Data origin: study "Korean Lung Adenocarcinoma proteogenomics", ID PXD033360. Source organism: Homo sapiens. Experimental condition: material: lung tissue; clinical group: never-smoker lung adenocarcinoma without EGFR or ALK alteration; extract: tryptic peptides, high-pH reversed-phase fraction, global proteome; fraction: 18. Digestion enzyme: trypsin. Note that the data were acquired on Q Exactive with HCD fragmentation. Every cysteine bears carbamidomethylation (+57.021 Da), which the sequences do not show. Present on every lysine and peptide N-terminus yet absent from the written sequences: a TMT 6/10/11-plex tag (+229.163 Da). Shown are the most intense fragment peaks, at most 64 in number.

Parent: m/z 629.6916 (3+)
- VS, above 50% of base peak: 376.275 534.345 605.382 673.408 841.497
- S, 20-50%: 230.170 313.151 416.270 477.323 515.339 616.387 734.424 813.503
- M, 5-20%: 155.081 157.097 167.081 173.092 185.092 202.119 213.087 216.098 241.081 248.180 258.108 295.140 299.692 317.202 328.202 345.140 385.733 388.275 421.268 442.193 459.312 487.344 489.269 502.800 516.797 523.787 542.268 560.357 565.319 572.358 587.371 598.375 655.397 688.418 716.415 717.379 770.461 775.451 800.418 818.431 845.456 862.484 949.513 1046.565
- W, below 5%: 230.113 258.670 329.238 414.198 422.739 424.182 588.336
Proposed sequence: SVVTGPAPSQEAGTK (very high)
Chemical formula: C76[13C]8H141N19[15N]2O27; Precursor error: +0.8 ppm; Protein match: Protein-glutamine gamma-glutamyltransferase 2 (TGM2, P21980); Location: 60-74; Taxon: Homo sapiens; Measured neutral mass: 1886.053 Da; Cleavage: one end was not made by the enzyme; Order not fixed by the main ion series: none
Assigned peaks:
155.081,internal GP
157.097,internal PS-CO
167.081,internal PS-H2O
185.092,internal PS
216.098,internal SQ
230.113,internal AGT
230.170,intact tag
258.108,internal QE
258.670,y3-H2O++
295.140,internal PSQ-H2O
313.151,internal PSQ
317.202,b1
345.140,internal SQE
376.275,y1
388.275,a2
416.270,b2
422.739,y6-H2O++
442.193,internal PSQE
459.312,y2-H2O
477.323,y2
487.344,a3
515.339,b3
523.787,y8++
534.345,y3
587.371,y4-H2O
598.375,b4-H2O
605.382,y4
616.387,b4
655.397,b5-H2O
673.408,b5
716.415,y5-H2O
734.424,y5
770.461,b6
813.503,a7
841.497,b7
845.456,y6-NH3
862.484,y6
949.513,y7
1046.565,y8